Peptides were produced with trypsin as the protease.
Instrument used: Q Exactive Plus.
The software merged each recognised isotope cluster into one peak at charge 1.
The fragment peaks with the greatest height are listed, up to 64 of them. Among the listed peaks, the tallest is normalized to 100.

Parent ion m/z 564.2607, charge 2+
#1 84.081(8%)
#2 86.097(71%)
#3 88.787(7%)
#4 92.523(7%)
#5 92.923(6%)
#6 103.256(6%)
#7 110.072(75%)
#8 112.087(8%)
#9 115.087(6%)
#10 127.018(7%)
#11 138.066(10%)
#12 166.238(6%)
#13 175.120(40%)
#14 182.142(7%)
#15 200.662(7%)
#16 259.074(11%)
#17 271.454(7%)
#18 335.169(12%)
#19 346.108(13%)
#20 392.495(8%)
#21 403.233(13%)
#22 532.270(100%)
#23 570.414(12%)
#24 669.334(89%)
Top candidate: [Gln->pyro-Glu]-QM[Oxidation]SIHEVER (prob. 99%)
Modified residues: cyclisation to pyroglutamate on the N-terminus and oxidation on M2
Bond coverage: 6 of 8
Precursor neutral mass: 1126.507 Da
Order not fixed by the main ion series: Q1-M2, V7-E8
Explained peaks: 175.120 = y1; 403.233 = y3; 532.270 = y4; 669.334 = y5; 335.169 = y5²⁺; 259.074 = b2; 346.108 = b3; 86.097 = imm(L/I); 110.072 = imm(H); 112.087 = imm(R-NH3)